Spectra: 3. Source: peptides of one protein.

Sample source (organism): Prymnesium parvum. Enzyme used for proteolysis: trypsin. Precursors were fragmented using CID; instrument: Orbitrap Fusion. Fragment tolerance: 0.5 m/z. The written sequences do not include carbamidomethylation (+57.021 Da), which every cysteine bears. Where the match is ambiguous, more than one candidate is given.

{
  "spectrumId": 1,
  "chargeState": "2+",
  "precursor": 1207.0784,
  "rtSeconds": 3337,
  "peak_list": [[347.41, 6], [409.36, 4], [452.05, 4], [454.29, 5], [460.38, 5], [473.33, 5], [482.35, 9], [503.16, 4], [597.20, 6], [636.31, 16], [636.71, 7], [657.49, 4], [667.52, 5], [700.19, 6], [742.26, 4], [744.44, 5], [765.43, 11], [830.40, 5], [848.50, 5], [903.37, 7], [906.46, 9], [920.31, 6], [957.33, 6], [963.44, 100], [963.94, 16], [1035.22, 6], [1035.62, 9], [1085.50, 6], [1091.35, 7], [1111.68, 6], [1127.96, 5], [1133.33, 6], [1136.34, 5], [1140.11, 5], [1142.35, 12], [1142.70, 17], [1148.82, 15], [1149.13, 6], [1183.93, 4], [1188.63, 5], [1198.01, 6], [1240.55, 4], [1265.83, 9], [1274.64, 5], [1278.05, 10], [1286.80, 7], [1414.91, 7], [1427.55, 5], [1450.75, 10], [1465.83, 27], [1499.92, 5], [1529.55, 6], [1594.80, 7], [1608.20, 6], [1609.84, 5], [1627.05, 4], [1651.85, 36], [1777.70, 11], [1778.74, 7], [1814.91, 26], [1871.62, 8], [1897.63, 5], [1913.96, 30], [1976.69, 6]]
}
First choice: ASGQGVVYGESTEGKPTEGGYIAR (confident)
Fragment annotation:
m/z 963.44: y9
m/z 1651.85: y16
m/z 1913.96: y18
m/z 1465.83: y14
m/z 1814.91: y17
m/z 636.31: y6
m/z 1148.82: y11
m/z 1777.70: b18
m/z 765.43: y7
m/z 1278.05: y12
m/z 1450.75: b15
m/z 1265.83: b13
m/z 1035.62: b11
m/z 482.35: b6-H2O
m/z 1594.80: y15
m/z 1778.74: b18 M+1
m/z 848.50: y8-H2O
m/z 744.44: b8-H2O

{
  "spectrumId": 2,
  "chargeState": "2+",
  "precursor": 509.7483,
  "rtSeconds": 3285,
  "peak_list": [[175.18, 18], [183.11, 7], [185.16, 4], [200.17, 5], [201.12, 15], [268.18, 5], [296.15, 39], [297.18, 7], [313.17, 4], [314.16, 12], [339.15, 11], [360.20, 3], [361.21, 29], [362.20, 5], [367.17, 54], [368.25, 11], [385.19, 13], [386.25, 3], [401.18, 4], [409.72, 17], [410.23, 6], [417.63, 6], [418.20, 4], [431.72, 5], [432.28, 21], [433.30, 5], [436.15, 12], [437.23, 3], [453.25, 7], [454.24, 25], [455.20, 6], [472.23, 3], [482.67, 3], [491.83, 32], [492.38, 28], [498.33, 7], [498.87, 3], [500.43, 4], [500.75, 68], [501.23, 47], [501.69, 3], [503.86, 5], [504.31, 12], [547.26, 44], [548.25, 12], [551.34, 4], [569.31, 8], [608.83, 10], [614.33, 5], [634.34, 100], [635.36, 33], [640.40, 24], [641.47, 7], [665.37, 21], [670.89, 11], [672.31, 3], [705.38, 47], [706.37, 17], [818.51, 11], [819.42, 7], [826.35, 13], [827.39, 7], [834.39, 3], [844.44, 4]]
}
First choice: EALASDAWR (confident)
Fragment annotation:
m/z 634.34: y5
m/z 500.75: precursor-H2O++
m/z 367.17: b4-H2O
m/z 705.38: y6
m/z 547.26: y4
m/z 296.15: b3-H2O
m/z 635.36: y5 M+1
m/z 361.21: y2
m/z 454.24: b5-H2O
m/z 640.40: b7-H2O
m/z 432.28: y3
m/z 175.18: y1
m/z 409.72: y7++
m/z 706.37: y6 M+1
m/z 201.12: b2
m/z 826.35: b8-H2O
m/z 385.19: b4
m/z 314.16: b3
m/z 548.25: y4 M+1
m/z 818.51: y7
m/z 368.25: b4-H2O M+1
m/z 569.31: b6-H2O
m/z 641.47: b7-H2O M+1
m/z 819.42: y7 M+1
m/z 827.39: b8-H2O M+1
m/z 183.11: b2-H2O
m/z 455.20: b5-H2O M+1
m/z 362.20: y2 M+1
m/z 433.30: y3 M+1
m/z 844.44: b8
m/z 472.23: b5
m/z 386.25: b4 M+1

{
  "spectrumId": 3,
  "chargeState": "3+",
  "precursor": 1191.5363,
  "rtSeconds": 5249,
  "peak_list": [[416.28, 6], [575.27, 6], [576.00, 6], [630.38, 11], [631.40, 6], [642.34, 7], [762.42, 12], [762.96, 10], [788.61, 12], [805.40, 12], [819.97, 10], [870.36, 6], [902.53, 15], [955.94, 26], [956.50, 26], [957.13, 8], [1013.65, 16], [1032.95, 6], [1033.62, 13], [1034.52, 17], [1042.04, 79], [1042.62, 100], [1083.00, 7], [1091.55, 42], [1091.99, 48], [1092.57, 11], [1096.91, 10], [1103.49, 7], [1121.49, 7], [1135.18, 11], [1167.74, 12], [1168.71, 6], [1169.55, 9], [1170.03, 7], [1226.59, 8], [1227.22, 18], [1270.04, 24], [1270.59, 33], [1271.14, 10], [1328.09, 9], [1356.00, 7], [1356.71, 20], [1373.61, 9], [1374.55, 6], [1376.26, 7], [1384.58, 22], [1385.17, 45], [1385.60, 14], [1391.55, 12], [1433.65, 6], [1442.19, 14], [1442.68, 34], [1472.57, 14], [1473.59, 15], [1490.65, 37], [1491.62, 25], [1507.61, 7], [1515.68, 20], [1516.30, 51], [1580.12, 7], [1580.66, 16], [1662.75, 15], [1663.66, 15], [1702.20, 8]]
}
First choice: GIDQEFDGGDSGGGVVGDGNTDLQDQHNSATLGALR (confident)
Fragment annotation:
m/z 1042.04: y20++
m/z 1091.99: y21++
m/z 1490.65: b16
m/z 1270.59: y26++
m/z 955.94: y18++ or y30-H2O+++
m/z 1491.62: b16 M+1
m/z 1515.68: y31++
m/z 1034.52: b10
m/z 1580.66: y32++
m/z 1013.65: y19++
m/z 902.53: y9
m/z 1662.75: b18
m/z 1473.59: b16-NH3
m/z 1663.66: b18 M+1
m/z 1442.19: y30++
m/z 1472.57: b16-H2O or b30++
m/z 1167.74: y11
m/z 1391.55: b15
m/z 762.42: y14++
m/z 788.61: y8
m/z 805.40: b7
m/z 630.38: y6
m/z 1135.18: y34+++
m/z 819.97: y15++
m/z 1096.91: y33+++
m/z 1169.55: y23++
m/z 1373.61: b15-H2O
m/z 1226.59: y25++
m/z 1702.20: y34++
m/z 1356.00: y28++
m/z 1103.49: b11-H2O
m/z 1121.49: b11
m/z 1032.95: y20-H2O++
m/z 870.36: y16++
m/z 1168.71: y11 M+1
m/z 416.28: y4
m/z 631.40: y6 M+1

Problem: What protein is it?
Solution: MSP domain-containing protein (AB1Y20_013038, A0AB34IKE5).

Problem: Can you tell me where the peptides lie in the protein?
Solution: GIDQEFDGGDSGGGVVGDGNTDLQDQHNSATLGALR (66-101), ASGQGVVYGESTEGKPTEGGYIAR (182-205), EALASDAWR (206-214).

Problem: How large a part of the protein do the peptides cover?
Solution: Together they cover 69 out of 353 residues (20%).